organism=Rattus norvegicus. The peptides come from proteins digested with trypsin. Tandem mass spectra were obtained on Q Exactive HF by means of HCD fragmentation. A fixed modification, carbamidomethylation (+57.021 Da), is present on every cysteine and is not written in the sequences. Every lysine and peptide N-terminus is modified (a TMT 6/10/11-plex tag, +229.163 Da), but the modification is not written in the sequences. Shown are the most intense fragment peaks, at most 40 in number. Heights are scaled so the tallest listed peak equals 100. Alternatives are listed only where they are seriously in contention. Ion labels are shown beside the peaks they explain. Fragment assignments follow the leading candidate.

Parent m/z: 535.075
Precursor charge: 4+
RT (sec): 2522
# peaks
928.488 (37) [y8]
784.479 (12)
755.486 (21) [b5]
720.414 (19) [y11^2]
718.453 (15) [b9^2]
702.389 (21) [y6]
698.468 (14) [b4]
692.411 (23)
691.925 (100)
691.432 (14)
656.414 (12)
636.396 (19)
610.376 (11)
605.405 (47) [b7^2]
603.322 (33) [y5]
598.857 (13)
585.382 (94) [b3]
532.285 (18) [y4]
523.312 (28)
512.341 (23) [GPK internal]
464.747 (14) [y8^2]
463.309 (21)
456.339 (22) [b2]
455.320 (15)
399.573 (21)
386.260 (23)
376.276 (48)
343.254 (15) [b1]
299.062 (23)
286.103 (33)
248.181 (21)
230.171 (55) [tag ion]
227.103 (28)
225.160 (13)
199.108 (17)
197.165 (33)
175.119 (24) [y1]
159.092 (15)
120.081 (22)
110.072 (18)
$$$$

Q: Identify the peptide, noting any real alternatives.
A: LLELGPKPEVAQQTR
ID confidence: confident

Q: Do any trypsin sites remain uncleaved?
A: Zero missed sites.

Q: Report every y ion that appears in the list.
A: y1, y4, y5, y6, y8 and y11.

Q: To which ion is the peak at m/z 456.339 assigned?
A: Assignment for m/z 456.339: b2, i.e. the first 2 residues (LL), charge 1+.

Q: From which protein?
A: Coatomer subunit alpha (Copa, G3V6T1), residues 1131 to 1145.